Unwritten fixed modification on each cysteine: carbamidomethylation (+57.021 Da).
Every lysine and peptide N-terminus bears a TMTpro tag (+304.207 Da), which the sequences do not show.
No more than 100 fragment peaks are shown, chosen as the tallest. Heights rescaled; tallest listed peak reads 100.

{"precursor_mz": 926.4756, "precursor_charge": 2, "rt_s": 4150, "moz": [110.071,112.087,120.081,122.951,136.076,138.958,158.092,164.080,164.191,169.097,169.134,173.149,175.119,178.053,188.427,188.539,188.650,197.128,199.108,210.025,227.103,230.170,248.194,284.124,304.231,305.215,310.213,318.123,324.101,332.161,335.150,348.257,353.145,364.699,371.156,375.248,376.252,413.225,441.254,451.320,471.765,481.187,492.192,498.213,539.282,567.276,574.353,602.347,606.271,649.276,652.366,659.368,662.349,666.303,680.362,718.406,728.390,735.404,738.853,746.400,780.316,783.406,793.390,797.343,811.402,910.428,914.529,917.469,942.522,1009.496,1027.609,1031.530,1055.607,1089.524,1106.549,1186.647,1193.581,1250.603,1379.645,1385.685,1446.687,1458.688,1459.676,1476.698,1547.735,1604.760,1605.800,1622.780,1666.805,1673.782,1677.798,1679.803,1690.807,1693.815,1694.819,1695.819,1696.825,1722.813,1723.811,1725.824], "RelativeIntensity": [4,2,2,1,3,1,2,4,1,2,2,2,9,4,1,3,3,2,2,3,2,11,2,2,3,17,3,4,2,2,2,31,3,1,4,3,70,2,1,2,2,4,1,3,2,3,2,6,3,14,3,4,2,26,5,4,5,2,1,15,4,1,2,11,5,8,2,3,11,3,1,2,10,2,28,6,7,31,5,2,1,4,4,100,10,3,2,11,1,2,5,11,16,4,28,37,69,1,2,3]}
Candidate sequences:
* APEGSPVLMPAYCR (confidence 0.99)
Mods: only the fixed ones
Mass error: +1.2 ppm
Intensity explained: 63%
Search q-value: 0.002
Protein: Oxaloacetate tautomerase FAHD1, mitochondrial (Fahd1, Q8R0F8)
Position in protein: 50-63
Species: Mus musculus
Precursor neutral mass: 1850.937 Da
Cleavage: one end was not made by the enzyme
Order not shown by the fragments: P10-A11
Peaks accounted for:
175.12,y1
335.15,y2
498.21,y3
666.30,y5
797.34,y6
910.43,y7
1009.50,y8
1106.55,y9
1193.58,y10
1250.60,y11
1379.65,y12
1476.70,y13
738.85,y13^2
376.25,b1
602.35,b3
659.37,b4
746.40,b5
942.52,b7
1055.61,b8
1186.65,b9
158.09,y1-NH3
318.12,y2-NH3
481.19,y3-NH3
649.28,y5-NH3
780.32,y6-NH3
1089.52,y9-NH3
1458.69,y13-H2O
1459.68,y13-NH3
728.39,b5-H2O
348.26,a1
574.35,a3
718.41,a5
914.53,a7
1027.61,a8
917.47,parent-H2O^2
169.10,int. PA
169.13,int. PV-CO
197.13,int. PV
199.11,int. PE-CO
227.10,int. PE
284.12,int. PEG
310.21,int. PVL
324.10,int. YC
332.16,int. PAY
371.16,int. PEGS
413.23,int. LMPA
441.25,int. PVLM
492.19,int. PAYC
567.28,int. PEGSPV
112.09,imm R-NH3
136.08,imm Y
305.22,intact tag

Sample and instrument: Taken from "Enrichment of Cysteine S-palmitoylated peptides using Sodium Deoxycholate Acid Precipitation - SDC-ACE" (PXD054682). The study's record names Acyrthosiphon pisum and Mus musculus. Conditions of this sample: material: tissue membrane protein fraction (pooled TMT mix of six tissues); tmt channels: kidney, heart, brain, liver, brown adipose tissue, white adipose tissue (2 replicates each), tissue mixture; extract: SDC-ACE enriched de-palmitoylated peptides; method: TMTpro labelling, high pH RP fractionation, Orbitrap Exploris 480, HCD; fraction: high pH fraction 04. The digest was prepared with trypsin. These are HCD spectra.